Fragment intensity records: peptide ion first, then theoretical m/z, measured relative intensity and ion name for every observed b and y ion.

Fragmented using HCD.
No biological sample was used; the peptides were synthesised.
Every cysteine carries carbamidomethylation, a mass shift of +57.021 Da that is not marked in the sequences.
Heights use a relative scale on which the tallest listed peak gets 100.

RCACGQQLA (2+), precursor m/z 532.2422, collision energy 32
mz:203.139 int:22.5 <y2> | mz:367.147 int:29.3 <b6^2> | mz:388.176 int:27.7 <b3> | mz:431.176 int:37.0 <b7^2> | mz:487.718 int:14.6 <b8^2> | mz:548.207 int:60.8 <b4> | mz:605.228 int:19.4 <b5> | mz:733.287 int:43.2 <b6> | mz:861.345 int:100.0 <b7>

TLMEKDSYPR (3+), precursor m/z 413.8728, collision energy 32
mz:136.589 int:0.7 <y2^2> | mz:175.119 int:29.4 <y1> | mz:215.139 int:17.8 <b2> | mz:272.172 int:38.0 <y2> | mz:383.198 int:36.0 <y6^2> | mz:435.235 int:13.1 <y3> | mz:447.719 int:10.0 <y7^2> | mz:513.240 int:34.0 <y8^2> | mz:522.267 int:73.1 <y4> | mz:569.782 int:6.4 <y9^2> |
mz:637.294 int:100.0 <y5> | mz:765.389 int:58.7 <y6> | mz:894.432 int:40.9 <y7> | mz:1025.472 int:2.7 <y8>

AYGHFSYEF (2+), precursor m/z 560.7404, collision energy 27
mz:166.086 int:100.0 <y1> | mz:235.108 int:5.1 <b2> | mz:295.129 int:3.7 <y2> | mz:429.188 int:6.7 <b4> | mz:478.201 int:3.1 <b8^2> | mz:576.257 int:11.3 <b5> | mz:663.289 int:14.2 <b6> | mz:826.352 int:24.0 <b7> | mz:886.373 int:6.1 <y7> | mz:955.394 int:54.8 <b8>